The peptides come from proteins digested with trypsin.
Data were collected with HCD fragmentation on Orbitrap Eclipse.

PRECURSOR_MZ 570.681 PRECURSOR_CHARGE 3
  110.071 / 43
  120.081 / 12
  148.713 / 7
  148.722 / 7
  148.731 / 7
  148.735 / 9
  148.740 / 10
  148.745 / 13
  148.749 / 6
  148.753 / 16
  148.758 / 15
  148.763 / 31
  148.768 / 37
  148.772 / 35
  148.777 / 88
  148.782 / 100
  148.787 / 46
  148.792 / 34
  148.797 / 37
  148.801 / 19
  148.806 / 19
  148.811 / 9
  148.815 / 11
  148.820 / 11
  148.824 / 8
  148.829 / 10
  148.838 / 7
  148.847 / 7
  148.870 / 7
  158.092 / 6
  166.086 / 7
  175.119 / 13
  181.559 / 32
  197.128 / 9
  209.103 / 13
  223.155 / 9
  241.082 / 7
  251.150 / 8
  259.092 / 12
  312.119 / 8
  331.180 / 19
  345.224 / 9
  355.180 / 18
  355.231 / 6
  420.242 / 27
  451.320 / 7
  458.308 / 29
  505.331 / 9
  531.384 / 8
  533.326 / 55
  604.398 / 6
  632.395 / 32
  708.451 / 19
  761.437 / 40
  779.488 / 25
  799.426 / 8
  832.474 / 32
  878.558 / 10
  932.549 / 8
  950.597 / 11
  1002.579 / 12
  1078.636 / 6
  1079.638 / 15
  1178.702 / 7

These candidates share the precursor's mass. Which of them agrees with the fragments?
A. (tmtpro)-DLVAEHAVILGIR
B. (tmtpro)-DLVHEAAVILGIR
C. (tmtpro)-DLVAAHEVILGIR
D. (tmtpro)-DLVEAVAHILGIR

Select D ((tmtpro)-DLVEAVAHILGIR). The b and y ion matches total 9 for A, 7 for B, 7 for C and 13 for D.

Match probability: 99%
Peak assignments:
ion	m/z
Imm-H	110.071
y1-NH3	158.092
y1	175.119
y3	345.224
b1	420.242
y4	458.308
a2	505.331
b2	533.326
a3	604.398
b3	632.395
y6	708.451
b4	761.437
y7	779.488
b5	832.474
y8	878.558
b7	1002.579
y10	1078.636